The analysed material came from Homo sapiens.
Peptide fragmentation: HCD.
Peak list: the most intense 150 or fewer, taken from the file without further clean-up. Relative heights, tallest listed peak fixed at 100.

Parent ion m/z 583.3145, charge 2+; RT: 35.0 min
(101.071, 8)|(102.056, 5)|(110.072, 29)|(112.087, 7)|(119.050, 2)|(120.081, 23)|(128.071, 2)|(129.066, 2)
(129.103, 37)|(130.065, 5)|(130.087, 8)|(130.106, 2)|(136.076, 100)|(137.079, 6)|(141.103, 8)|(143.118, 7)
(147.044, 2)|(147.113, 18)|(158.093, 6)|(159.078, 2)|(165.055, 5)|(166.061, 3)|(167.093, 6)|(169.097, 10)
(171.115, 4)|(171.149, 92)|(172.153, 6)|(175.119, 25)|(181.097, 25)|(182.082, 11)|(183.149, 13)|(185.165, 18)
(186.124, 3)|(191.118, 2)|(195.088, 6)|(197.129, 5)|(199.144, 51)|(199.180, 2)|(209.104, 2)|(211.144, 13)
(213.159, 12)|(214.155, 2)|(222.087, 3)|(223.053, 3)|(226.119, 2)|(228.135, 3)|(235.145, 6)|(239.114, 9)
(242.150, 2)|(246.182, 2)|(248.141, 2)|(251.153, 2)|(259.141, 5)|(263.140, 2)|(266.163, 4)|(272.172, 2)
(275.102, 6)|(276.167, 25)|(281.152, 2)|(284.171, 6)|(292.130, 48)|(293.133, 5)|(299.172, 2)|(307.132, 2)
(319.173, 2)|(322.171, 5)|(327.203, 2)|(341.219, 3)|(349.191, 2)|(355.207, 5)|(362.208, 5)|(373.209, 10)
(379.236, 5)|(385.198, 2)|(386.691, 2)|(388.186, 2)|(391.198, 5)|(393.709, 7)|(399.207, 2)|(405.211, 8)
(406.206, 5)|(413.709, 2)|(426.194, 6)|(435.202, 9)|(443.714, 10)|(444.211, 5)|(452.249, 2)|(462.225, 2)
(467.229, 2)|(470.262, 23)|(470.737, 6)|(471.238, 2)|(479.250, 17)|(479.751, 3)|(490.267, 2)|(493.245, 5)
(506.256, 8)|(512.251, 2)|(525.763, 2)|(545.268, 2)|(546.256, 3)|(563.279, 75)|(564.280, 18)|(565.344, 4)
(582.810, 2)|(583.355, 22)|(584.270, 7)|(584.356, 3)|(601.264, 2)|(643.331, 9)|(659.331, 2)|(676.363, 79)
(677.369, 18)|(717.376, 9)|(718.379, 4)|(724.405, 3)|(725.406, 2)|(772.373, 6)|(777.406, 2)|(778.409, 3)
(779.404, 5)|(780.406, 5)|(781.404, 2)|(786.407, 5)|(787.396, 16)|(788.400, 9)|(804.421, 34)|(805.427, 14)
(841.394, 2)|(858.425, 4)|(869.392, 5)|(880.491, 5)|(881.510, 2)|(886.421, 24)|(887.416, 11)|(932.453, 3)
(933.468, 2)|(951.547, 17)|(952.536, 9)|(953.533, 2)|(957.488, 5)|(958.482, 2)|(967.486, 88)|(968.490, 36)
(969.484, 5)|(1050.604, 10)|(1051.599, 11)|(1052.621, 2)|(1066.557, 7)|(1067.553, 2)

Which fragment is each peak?
175.119 = y1 +R | 276.167 = y2 +T | 405.211 = y3 +E | 506.256 = y4 +T | 563.279 = y5 +G | 676.363 = y6 +I | 804.421 = y7 +Q | 967.486 = y8 +Y | 1066.557 = y9 +V | 199.144 = b2 +VV | 362.208 = b3 +Y | 490.267 = b4 +Q | 158.093 = y1-NH3 | 259.141 = y2-NH3 | 388.186 = y3-NH3 | 545.268 = y5-H2O | 546.256 = y5-NH3 | 659.331 = y6-NH3 | 786.407 = y7-H2O | 787.396 = y7-NH3 | 393.709 = y7-H2O++ | 171.149 = a2 | 143.118 = int(IG-CO) | 159.078 = int(GT) | 171.115 = int(IG) | 214.155 = int(QI-CO) | 235.145 = int(VY-CO) | 242.150 = int(QI) | 263.140 = int(VY) | 292.130 = int(YQ) | 299.172 = int(QIG) | 391.198 = int(VYQ) | 101.071 = imm. Q | 102.056 = imm. E | 112.087 = imm. R-NH3 | 136.076 = imm. Y | 137.079 = imm. Y 13C | 172.153 = a2 13C | 293.133 = int(YQ) 13C | 564.280 = y5 13C | 677.369 = y6 13C | 788.400 = y7-NH3 13C | 805.427 = y7 13C | 968.490 = y8 13C | 1067.553 = y9 13C

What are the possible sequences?
VVYQIGTETR
Match confidence: 0.99

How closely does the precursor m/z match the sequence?
The m/z should be 583.3142 in theory, so the error is +0.5 ppm.

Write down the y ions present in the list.
y1, y2, y3, y4, y5, y6, y7, y8 and y9.

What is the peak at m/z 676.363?
Identity of m/z 676.363: y6 - the last 6 residues (IGTETR), charge 1+.

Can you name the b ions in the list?
b2, b3 and b4.